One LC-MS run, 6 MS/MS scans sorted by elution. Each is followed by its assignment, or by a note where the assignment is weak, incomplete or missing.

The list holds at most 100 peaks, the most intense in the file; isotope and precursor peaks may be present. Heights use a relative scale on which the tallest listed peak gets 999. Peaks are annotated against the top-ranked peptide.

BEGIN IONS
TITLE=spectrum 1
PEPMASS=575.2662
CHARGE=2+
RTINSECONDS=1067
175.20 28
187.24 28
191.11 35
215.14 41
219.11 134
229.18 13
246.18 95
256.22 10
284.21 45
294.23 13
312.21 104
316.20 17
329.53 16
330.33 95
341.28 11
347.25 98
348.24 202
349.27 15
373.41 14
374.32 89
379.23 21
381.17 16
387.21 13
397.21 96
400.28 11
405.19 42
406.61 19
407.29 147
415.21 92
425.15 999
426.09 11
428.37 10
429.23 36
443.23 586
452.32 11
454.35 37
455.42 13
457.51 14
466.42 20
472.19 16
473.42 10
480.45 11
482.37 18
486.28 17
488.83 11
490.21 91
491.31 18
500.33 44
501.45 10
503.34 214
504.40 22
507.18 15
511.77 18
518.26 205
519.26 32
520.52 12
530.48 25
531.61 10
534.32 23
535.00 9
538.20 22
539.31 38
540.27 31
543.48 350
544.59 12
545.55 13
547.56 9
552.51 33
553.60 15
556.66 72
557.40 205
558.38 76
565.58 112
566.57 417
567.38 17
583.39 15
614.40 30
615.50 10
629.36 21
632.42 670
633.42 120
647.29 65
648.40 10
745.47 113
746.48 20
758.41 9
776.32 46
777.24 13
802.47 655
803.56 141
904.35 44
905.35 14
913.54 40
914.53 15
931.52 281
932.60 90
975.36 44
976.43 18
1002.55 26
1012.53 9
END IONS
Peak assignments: y1 +R 175.20, y2 +A 246.18, y3 +Q 374.32, y4 +E 503.34, y5 +E 632.42, y6 +I 745.47, y7 +G 802.47, y8 +E 931.52, y9 +A 1002.55, b2 +M[Oxidation]A 219.11, b3 +E 348.24, b4 +G 405.19, b5 +I 518.26, b6 +E 647.29, b7 +E 776.32, b8 +Q 904.35, b9 +A 975.36, y5-H2O 614.40, y8-H2O 913.54, b5-H2O 500.33, b6-H2O 629.36, a2 191.11, precursor-H2O²⁺ 566.57, b5-H2O isotope 501.45, y4 isotope 504.40, b5 isotope 519.26, y5-H2O isotope 615.50, y5 isotope 633.42, b6 isotope 648.40, y6 isotope 746.48, b7 isotope 777.24, y7 isotope 803.56, b8 isotope 905.35, y8 isotope 932.60, b9 isotope 976.43
Peptide candidates: {"M[Oxidation]AEGIEEQAR": "99%"}

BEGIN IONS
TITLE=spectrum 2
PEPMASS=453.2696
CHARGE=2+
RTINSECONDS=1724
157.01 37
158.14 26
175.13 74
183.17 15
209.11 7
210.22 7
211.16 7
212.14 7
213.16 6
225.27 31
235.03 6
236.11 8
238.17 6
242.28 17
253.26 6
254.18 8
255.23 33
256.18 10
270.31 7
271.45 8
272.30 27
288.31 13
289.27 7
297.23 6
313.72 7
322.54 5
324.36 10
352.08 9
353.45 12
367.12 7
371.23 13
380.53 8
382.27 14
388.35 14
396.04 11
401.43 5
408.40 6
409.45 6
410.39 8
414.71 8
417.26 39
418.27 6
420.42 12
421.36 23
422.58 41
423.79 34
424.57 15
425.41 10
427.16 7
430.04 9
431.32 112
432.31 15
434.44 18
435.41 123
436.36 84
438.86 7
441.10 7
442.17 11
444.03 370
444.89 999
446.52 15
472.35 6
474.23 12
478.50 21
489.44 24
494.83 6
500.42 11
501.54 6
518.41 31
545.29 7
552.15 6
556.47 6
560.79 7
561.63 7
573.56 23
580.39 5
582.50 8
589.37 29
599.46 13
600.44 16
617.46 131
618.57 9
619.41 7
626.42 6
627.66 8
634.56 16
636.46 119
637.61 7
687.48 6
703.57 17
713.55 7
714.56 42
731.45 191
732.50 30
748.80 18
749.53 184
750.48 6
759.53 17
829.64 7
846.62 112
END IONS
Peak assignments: no ion series assigned
Peptide candidates: no confident match

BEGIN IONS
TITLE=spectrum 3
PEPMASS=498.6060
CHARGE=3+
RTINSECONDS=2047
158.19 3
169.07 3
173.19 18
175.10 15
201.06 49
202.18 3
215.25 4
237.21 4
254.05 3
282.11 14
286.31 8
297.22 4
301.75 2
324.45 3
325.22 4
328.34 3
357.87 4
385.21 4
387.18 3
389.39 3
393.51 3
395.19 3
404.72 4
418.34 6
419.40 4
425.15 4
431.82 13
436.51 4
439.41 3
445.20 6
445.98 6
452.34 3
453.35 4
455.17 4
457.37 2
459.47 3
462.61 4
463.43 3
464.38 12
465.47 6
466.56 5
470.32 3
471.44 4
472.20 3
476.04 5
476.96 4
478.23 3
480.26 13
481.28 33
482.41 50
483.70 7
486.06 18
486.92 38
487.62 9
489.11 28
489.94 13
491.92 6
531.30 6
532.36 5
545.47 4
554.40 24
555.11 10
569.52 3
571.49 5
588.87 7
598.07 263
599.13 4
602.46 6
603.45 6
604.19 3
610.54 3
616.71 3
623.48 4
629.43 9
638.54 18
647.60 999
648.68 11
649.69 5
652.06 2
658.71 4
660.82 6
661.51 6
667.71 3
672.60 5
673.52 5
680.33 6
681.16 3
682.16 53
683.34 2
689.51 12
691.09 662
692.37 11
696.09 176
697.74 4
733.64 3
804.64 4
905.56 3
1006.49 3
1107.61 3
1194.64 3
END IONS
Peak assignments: y10²⁺ 554.40, y11²⁺ +S 598.07, y12²⁺ +V 647.60, y13²⁺ +S 691.09, b2 +IS 201.06, b10²⁺ 489.11
Peptide candidates: {"ISVSTTTASEELKK": "90%"}

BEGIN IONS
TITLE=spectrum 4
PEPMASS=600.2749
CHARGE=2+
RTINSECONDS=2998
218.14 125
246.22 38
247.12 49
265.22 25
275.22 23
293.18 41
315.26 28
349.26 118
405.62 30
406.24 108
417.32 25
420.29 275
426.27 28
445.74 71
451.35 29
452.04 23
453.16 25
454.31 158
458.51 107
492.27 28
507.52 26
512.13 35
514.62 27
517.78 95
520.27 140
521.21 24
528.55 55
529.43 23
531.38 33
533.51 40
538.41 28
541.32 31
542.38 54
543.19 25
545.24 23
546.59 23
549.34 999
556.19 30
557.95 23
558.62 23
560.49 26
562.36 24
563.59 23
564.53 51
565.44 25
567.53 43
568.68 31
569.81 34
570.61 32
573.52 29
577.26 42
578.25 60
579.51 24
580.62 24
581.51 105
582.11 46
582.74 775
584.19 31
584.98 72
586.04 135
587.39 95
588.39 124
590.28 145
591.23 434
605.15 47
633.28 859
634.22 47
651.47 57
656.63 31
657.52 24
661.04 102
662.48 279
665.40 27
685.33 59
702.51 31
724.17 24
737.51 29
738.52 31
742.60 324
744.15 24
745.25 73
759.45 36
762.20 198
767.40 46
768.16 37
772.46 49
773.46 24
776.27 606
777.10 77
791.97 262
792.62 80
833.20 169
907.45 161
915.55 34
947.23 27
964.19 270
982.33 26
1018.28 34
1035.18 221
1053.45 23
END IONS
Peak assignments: y2 +AK 218.14, y3 +M 349.26, y4 +A 420.29, y5 +E 549.34, y6 +I 662.48, y7 +N 776.27, y8 +M 907.45, y8²⁺ 454.31, b2 +EY 293.18, b9 1053.45, y5-H2O 531.38, y7-NH3 759.45, b3-H2O 406.24, b4-H2O 520.27, b5-H2O 633.28, a2 265.22, precursor-H2O²⁺ 591.23, y7 isotope 777.10
Peptide candidates: {"EYMNIEAMAK": "99%"}

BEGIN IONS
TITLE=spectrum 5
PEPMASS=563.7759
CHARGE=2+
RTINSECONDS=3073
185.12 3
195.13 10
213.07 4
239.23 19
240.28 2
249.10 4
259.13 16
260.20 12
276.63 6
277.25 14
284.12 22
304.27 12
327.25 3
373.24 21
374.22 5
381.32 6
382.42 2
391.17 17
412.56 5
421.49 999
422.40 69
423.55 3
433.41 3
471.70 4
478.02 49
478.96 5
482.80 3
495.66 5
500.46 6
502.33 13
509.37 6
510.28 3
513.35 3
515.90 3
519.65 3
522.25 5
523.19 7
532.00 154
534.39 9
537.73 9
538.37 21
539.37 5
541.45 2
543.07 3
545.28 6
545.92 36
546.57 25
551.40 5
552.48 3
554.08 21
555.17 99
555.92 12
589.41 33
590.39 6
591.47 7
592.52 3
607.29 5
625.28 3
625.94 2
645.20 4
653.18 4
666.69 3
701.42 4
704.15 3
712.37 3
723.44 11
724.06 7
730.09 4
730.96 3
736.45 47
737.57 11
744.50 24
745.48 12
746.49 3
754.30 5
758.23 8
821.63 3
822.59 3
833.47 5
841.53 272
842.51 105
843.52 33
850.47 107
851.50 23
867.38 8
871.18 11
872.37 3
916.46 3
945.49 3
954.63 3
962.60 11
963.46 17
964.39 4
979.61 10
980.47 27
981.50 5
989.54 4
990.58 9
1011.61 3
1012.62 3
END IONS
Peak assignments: y5 589.41, y6 +F 736.45, y7 +N 850.47, b4 538.37, b8 980.47, b4 isotope 539.37, y5 isotope 590.39, y6 isotope 737.57, y7 isotope 851.50, b8 isotope 981.50
Peptide candidates: {"M[Oxidation]ENFSELIK": "90%"}

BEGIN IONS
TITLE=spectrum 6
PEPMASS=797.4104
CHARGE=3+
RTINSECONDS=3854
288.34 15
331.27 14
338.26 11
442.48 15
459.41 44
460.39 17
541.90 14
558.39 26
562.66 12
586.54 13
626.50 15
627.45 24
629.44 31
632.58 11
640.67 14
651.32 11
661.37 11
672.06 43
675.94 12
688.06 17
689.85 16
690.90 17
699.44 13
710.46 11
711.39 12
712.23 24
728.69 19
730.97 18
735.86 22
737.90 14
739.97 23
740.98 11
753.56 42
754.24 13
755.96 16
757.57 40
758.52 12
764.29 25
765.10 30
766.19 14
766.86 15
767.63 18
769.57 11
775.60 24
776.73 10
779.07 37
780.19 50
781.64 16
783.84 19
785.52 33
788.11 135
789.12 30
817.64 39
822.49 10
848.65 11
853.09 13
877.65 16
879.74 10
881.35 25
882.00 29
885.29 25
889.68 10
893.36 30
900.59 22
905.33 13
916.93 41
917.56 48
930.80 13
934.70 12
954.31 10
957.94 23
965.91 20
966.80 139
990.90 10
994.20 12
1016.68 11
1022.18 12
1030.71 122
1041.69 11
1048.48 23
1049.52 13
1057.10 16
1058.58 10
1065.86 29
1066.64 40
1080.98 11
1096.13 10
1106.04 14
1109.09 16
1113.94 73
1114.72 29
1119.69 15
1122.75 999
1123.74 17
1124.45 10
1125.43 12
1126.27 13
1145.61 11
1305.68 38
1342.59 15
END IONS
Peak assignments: y4 459.41, y5 +V 558.39, y6 +A 629.44, y7 +Q 757.57, y9 +YQ 1048.48, b12²⁺ 672.06, b13²⁺ +Y 753.56, b14²⁺ +Q 817.64, b16²⁺ +QA 916.93, b17²⁺ +V 966.80, b20²⁺ +QAL 1122.75, b11-H2O²⁺ 627.45, b18²⁺ or y9-H2O 1030.71, y4 isotope 460.39, y7 isotope 758.52, y9 isotope 1049.52
Peptide candidates: {"LRAEEQVQDMAAYQQAVQALK": "99%"}

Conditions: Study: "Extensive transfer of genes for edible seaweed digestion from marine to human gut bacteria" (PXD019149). Sample: Bacteroides thetaiotaomicron. Cells harvested in mid-exponential phase; soluble proteome by sonication, then SDS-PAGE with 10 gel slices and trypsin digestion; nano-UPLC C18 reversed-phase on LTQ-Orbitrap. Conditions of this sample: strain: 3731. Proteolysis was carried out with trypsin. Spectra were recorded on LTQ Orbitrap Classic using CID fragmentation. Fragment m/z values are accurate only to about 0.5.